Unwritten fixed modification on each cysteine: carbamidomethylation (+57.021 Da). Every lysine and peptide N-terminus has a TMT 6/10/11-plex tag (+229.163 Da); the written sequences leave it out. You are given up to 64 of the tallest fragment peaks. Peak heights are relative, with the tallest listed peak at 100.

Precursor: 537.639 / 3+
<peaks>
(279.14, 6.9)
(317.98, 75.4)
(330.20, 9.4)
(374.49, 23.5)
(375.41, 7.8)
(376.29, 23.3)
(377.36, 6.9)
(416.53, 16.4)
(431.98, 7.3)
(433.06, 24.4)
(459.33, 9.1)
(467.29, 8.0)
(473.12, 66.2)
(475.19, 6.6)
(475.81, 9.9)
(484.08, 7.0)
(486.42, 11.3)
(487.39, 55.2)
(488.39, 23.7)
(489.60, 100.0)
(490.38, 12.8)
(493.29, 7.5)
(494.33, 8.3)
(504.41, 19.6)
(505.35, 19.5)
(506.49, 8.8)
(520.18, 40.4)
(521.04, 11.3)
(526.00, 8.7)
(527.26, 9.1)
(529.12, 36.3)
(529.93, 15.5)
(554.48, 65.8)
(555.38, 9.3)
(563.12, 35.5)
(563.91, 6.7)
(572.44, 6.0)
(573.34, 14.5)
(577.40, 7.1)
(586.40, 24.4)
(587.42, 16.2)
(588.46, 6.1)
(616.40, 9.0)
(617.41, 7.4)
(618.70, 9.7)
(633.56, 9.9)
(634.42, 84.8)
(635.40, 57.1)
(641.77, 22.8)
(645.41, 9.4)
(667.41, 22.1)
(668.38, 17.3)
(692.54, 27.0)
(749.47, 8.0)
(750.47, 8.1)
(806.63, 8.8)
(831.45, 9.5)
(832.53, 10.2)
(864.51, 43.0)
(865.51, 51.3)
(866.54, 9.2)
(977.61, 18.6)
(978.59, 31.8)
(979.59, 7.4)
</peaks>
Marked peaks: y6++ = 489.60; b3 = 634.42; b2 = 487.39; y5 = 864.51; y7++ = 563.12; y5++ = 433.06; b2 iso1 = 488.39; b4++ = 374.49; y1 = 376.29; y2 = 505.35; y6 = 977.61; b8++ = 618.70; a2 = 459.33; b3-H2O = 616.40; y2 iso1 = 506.49; y4 = 749.47; b5++ = 431.98; y1 iso1 = 377.36
Possible sequences:
1. WAFIDMLEK - 99%
Modified residues: only the fixed ones | Calculated mass: 1609.8944 Da | Explained intensity: 37% | Bond coverage: 6 of 8 | Source protein: Phosphate-regulating neutral endopeptidase PHEX (PHEX, P78562) | Protein positions: 444-452 | Protein's organism: Homo sapiens | Order taken from the database: W1-A2, M6-L7

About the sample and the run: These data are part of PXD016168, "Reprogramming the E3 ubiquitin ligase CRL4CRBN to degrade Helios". This sample is of Homo sapiens origin. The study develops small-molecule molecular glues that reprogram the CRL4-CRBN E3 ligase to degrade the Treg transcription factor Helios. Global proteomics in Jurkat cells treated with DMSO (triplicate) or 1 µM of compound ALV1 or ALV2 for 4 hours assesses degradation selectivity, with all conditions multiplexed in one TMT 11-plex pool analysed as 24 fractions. Experimental condition: run type: fraction series; strain: Jurkat; material: cells; health: T-cell acute lymphoblastic leukemia cell line; time: 4 hours; tmt channels: vehicle (DMSO) x3, ALV1 1 µM, ALV2 1 µM; fraction: 17. The protease used was trypsin. The spectra come from Orbitrap Fusion Lumos, and fragmentation was by CID. MS2 resolution: low (0.5 m/z tolerance).